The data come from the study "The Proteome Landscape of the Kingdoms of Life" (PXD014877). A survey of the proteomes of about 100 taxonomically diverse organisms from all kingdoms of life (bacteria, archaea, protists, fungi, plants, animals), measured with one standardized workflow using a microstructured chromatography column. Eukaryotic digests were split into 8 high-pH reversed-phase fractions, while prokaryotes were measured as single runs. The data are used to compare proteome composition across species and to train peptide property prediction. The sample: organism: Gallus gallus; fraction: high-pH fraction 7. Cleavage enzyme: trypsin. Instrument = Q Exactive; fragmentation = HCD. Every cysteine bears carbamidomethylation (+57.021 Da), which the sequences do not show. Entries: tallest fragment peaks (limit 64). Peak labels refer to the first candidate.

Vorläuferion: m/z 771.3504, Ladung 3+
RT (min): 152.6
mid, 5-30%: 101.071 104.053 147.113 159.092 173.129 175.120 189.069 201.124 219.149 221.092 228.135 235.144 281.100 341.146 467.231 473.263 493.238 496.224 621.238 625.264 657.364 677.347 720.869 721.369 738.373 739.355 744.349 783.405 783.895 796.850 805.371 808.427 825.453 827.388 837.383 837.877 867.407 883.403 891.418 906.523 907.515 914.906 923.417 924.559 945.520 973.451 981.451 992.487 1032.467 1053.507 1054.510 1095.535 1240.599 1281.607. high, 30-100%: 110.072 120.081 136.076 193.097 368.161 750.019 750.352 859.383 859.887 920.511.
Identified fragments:
y1: 175.120
y6: 721.369
y15^2: 859.383
y16^2: 923.417
b2: 221.092
b3: 368.161
b4: 467.231
y15-CH4SO^2: 827.388
y16-CH4SO^2: 891.418
y16-NH3^2: 914.906
a2: 193.097
prec-CH4SO^3: 750.019
Q immonium: 101.071
M immonium: 104.053
F immonium: 120.081
Y immonium: 136.076
prec-CH4SO^3+i: 750.352
y15^2+i: 859.887
Match: GYFVQPTVFGDVQDNM(ox)TIAR + a calcium ion in place of two protons (+37.947 Da) (site open) (tentative)
Neutral mass: 2311.029 Da